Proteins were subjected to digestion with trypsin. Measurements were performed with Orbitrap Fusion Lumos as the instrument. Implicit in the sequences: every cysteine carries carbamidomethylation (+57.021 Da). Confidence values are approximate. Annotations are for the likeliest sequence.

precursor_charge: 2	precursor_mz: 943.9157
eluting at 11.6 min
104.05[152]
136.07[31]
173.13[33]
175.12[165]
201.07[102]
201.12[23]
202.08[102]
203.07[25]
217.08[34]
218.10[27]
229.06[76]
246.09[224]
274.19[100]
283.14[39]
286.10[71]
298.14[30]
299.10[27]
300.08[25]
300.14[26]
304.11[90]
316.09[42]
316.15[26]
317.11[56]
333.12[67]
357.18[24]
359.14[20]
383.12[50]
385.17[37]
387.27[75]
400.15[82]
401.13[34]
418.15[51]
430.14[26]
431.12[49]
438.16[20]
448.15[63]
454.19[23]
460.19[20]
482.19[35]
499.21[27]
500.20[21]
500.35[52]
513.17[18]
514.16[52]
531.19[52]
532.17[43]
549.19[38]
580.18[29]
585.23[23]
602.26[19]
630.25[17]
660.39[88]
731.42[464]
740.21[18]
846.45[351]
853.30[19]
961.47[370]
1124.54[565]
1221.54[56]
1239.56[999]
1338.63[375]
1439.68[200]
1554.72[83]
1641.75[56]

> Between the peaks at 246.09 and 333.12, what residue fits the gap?
They sit 87.03 apart, and that matches serine (S) (residue mass 87.03).

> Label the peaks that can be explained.
Imm-M = 104.05; Imm-Y = 136.07; int. TV-CO = 173.13; y1 = 175.12; int. TV = 201.12; int. NS = 202.08; int. SD = 203.07; int. DT = 217.08; a2 = 218.10; b2-NH3 = 229.06; b2 = 246.09; y2 = 274.19; int. SDT-H2O = 286.10; int. DTV-H2O = 298.14; int. NSD-H2O = 299.10; int. SDT = 304.11; b3-NH3 = 316.09; int. DTV = 316.15; int. NSD = 317.11; b3 = 333.12; y3 = 387.27; int. NSDT = 418.15; b4-H2O = 430.14; b4-NH3 = 431.12; b4 = 448.15; int. DACL = 460.19; y4 = 500.35; b5-H2O = 531.19; b5-NH3 = 532.17; b5 = 549.19; b6-H2O = 630.25; y5 = 660.39; y6 = 731.42; y7 = 846.45; y8 = 961.47; y9 = 1124.54; y10 = 1239.56; y11 = 1338.63; y12 = 1439.68; y13 = 1554.72; y14 = 1641.75

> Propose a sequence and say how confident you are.
MNSDTVDYDDACLIVR 99%

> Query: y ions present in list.
y1, y2, y3, y4, y5, y6, y7, y8, y9, y10, y11, y12, y13 and y14.

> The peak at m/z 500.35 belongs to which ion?
m/z 500.35 is y4: the last 4 residues (LIVR), charge 1+.

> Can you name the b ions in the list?
b2, b3, b4 and b5.